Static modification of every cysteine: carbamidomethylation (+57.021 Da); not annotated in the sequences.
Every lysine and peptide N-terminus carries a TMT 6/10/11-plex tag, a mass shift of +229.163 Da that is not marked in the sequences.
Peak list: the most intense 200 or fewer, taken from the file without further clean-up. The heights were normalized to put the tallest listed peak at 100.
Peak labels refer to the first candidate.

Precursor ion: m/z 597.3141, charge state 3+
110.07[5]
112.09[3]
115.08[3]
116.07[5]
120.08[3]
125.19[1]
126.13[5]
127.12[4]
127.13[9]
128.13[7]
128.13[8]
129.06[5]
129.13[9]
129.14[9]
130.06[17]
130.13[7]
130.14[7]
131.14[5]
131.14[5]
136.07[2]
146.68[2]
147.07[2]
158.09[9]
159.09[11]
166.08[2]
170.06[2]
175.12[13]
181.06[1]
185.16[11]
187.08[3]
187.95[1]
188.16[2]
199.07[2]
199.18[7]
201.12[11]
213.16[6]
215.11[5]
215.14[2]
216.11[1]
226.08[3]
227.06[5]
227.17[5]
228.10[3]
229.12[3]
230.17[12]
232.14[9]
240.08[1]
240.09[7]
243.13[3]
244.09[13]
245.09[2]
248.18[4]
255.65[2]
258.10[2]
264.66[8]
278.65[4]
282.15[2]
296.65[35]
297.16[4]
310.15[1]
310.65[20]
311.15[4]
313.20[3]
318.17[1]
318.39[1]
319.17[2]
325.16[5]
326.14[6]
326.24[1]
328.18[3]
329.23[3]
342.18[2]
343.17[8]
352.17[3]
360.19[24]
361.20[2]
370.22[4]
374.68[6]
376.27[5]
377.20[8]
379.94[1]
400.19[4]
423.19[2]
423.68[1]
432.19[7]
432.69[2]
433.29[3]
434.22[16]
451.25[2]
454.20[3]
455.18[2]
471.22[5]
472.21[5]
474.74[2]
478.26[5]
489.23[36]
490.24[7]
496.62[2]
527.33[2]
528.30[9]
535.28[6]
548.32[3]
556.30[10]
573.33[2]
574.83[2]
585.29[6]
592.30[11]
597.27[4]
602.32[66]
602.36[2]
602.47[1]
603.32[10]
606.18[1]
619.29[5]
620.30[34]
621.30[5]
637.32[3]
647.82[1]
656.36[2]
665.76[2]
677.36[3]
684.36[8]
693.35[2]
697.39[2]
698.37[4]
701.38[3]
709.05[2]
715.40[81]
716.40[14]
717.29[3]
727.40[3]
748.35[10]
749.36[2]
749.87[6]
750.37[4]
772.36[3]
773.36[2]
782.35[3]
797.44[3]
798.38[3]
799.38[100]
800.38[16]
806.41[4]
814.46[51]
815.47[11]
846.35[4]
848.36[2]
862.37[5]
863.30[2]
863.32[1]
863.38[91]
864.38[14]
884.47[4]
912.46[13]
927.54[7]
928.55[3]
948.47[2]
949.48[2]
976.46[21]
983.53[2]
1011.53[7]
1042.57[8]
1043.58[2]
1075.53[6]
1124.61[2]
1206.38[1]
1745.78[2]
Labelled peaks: 175.12: y1; 232.14: y2; 360.19: y3; 489.23: y4; 602.32: y5; 715.40: y6; 814.46: y7; 927.54: y8; 1042.57: y9; 377.20: b1; 434.22: b2; 620.30: b3; 748.35: b4; 863.38: b5; 976.46: b6; 1075.53: b7; 158.09: y1-NH3; 215.11: y2-NH3; 342.18: y3-H2O; 343.17: y3-NH3; 471.22: y4-H2O; 472.21: y4-NH3; 585.29: y5-NH3; 697.39: y6-H2O; 698.37: y6-NH3; 797.44: y7-NH3; 370.22: b2-CH4SO; 556.30: b3-CH4SO; 684.36: b4-CH4SO; 799.38: b5-CH4SO; 846.35: b5-NH3; 912.46: b6-CH4SO; 1011.53: b7-CH4SO; 1124.61: b8-CH4SO; 592.30: a3; 948.47: a6; 185.16: internal-IV-CO; 199.18: internal-LL-CO; 201.12: internal-DI-CO; 213.16: internal-IV; 215.14: internal-LE-CO; 227.17: internal-LL; 229.12: internal-DI; 240.09: internal-EQ-H2O; 243.13: internal-LE; 244.09: internal-QD; 258.10: internal-EQ; 326.24: internal-IVL; 328.18: internal-DIV; 112.09: imm. R-NH3; 159.09: imm. W; 230.17: whole tag; 126.13: reporter ion; 127.12: reporter ion; 127.13: reporter ion; 128.13: reporter ion; 128.13: reporter ion; 129.13: reporter ion; 129.14: reporter ion; 130.13: reporter ion; 130.14: reporter ion; 131.14: reporter ion; 131.14: reporter ion; 245.09: internal-QD 13C; 361.20: y3 13C; 490.24: y4 13C; 603.32: y5 13C; 621.30: b3 13C; 716.40: y6 13C; 749.36: b4 13C; 800.38: b5-CH4SO 13C; 815.47: y7 13C; 864.38: b5 13C; 928.55: y8 13C; 949.48: a6 13C; 1043.58: y9 13C
Peptide matches: {"M(ox)GWQDIVLLEQGR": "firm"}
Chemical formula: C76[13C]4H129N20[15N]O23S; Mass error: -10.6 ppm; Cleavages seen: 12 of 12; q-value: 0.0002; From protein: Pyruvate dehydrogenase phosphatase regulatory subunit, mitochondrial (Pdpr, Q7TSQ8); Taxon: Mus musculus; Neutral mass: 1788.920 Da; Residues whose order the peaks leave open: none

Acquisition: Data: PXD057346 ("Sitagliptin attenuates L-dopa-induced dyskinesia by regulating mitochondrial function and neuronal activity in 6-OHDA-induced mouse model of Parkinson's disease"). The sample material stems from Mus musculus. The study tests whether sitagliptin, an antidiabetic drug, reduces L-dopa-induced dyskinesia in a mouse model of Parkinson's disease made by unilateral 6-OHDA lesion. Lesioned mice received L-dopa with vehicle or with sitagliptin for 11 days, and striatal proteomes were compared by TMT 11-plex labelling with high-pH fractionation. The sample: run type: fraction series; material: striatum; mixed conditions: vehicle + L-dopa and sitagliptin + L-dopa; fraction: fraction 07. Cleavage enzyme: trypsin. How were the spectra acquired? On Orbitrap Exploris 240, using HCD.